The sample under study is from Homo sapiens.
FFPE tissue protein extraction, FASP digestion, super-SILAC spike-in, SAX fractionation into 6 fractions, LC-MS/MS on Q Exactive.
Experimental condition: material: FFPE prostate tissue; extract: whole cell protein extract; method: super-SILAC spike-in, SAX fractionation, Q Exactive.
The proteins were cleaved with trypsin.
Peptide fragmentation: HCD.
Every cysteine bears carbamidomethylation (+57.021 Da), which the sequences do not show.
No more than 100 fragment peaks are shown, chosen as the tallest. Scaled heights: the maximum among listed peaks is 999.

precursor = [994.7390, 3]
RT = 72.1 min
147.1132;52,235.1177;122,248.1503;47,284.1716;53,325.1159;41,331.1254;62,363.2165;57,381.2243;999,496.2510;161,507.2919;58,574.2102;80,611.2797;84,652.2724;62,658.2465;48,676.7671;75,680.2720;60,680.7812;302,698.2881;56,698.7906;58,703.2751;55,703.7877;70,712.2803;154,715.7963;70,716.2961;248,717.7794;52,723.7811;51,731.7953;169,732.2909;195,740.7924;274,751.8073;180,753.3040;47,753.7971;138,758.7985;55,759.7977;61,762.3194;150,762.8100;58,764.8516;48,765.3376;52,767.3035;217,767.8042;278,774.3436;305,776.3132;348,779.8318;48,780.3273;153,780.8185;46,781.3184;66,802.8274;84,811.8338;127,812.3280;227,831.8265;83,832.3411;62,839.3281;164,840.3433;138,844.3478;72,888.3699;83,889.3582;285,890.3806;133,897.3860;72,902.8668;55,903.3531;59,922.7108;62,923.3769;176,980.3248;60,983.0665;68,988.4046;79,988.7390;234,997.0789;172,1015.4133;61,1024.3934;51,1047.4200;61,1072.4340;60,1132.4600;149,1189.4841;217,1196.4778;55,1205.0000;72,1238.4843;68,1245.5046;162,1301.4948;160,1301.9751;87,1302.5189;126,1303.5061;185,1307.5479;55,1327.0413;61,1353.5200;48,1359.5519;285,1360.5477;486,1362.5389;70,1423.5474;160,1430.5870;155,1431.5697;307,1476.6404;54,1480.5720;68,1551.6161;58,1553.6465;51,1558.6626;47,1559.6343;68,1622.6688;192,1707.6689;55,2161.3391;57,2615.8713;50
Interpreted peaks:
147.1132  y1
284.1716  y2
381.2243  y3
496.2510  y4
611.2797  y5
774.3436  y6
889.3582  y7
1132.4600  y10
1189.4841  y11
1303.5061  y13
652.2724  y13 2+
1360.5477  y14
680.7812  y14 2+
1431.5697  y15
716.2961  y15 2+
751.8073  y16 2+
1559.6343  y17
780.3273  y17 2+
844.3478  y19 2+
1015.4133  y25 2+
1072.4340  y27 2+
1205.0000  y29 2+
922.7108  y33 3+
331.1254  b3
574.2102  b6
839.3281  b8
1238.4843  b15
676.7671  b17 2+
1423.5474  b18
712.2803  b18 2+
1480.5720  b19
740.7924  b19 2+
1551.6161  b20
776.3132  b20 2+
1622.6688  b21
811.8338  b21 2+
840.3433  b22 2+
1047.4200  b28 2+
1301.4948  b32 2+
363.2165  y3-H2O
1196.4778  y29-NH3 2+
703.2751  b18-H2O 2+
731.7953  b19-H2O 2+
732.2909  b19-NH3 2+
767.3035  b20-H2O 2+
767.8042  b20-NH3 2+
802.8274  b21-H2O 2+
831.8265  b22-NH3 2+
888.3699  b24-H2O 2+
988.7390  p-H2O 3+
235.1177  internal-PH
812.3280  b21 2+ 13C
Putative IDs:
1. TDNAGDQHGGGGGGGGGAGAAGGGGGGEN[Deamidated]YDDPHK (confidence 99%)
Modified residues: deamidation on N29 | Elemental formula: C116H168N42O52 | Monoisotopic mass: 2981.1793 Da | Share of listed intensity explained: 70% | Measured neutral mass: 2981.195 Da | Order not shown by the fragments: T1-D2, A4-D6, Q7-H8, G26-E28